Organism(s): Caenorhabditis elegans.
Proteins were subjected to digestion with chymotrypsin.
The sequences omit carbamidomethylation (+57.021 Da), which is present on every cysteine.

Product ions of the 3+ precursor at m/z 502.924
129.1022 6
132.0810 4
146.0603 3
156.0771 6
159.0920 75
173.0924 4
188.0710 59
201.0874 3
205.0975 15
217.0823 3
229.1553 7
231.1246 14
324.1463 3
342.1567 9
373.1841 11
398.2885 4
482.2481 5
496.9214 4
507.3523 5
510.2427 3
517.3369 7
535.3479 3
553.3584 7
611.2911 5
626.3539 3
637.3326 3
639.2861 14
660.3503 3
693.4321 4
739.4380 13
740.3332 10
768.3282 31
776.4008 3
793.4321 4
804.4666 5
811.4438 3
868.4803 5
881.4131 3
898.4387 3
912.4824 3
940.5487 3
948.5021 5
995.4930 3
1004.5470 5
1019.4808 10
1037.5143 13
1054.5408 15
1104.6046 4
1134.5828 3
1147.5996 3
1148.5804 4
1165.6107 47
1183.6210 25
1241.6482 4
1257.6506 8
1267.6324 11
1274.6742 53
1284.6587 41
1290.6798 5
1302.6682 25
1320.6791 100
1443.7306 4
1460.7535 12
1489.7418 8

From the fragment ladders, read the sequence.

The precursor appears at m/z 502.924 with charge 3+; its neutral mass is 1505.750 Da.

y fragments, read from the C-terminus, starting with one water and one proton (19.018):
y1 205.0975: +186.0797 = W
y2 342.1567: +137.0592 = H
y4 626.3539: +284.1972 = a gap that could be K + R
y5 739.4380: +113.0841 = L/I
y6 868.4803: +129.0423 = E
y8 1134.5828: +266.1025 = a gap that could be E + H
y9 1290.6798: +156.0970 = R
From: last y ion; to: whole peptide (MH+); difference: 216.08 = a gap that could be D + T, or E + S

b ions in order from the N-terminus, measured from a proton (1.007):
b2 217.0823: +216.0750 = a gap that could be D + T, or E + S
b3 373.1841: +156.1018 = R
b4 510.2427: +137.0586 = H
b5 639.2861: +129.0434 = E
b6 768.3282: +129.0421 = E
b7 881.4131: +113.0849 = L/I
b8 1037.5143: +156.1012 = R
b9 1165.6107: +128.0964 = K
b10 1302.6682: +137.0575 = H
Step from the final b ion to the whole peptide (MH+ - H2O): 186.08 = W

Together the steps give [gap 216.0750]RHEELRKHW, with each open stretch written as its mass. Mass does not tell L from I, so L stands for either.

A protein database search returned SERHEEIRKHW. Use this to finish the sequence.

216.0750: SE, 216.075 by calculation
Peptide mass: 1505.749 Da (calculated).

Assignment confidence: secure, 99%
Peaks accounted for: 205.0975: y1 | 342.1567: y2 | 626.3539: y4 | 739.4380: y5 | 868.4803: y6 | 1134.5828: y8 | 1290.6798: y9 | 217.0823: b2 | 373.1841: b3 | 510.2427: b4 | 639.2861: b5 | 768.3282: b6 | 881.4131: b7 | 1037.5143: b8 | 1165.6107: b9 | 1302.6682: b10 | 324.1463: y2-H2O | 637.3326: y9-NH3^2 | 1147.5996: b9-H2O | 1148.5804: b9-NH3 | 1284.6587: b10-H2O | 482.2481: a4 | 611.2911: a5 | 740.3332: a6 | 1274.6742: a10 | 496.9214: precursor-H2O^3 | 398.2885: internal IRK | 535.3479: internal IRKH | 159.0920: immonium W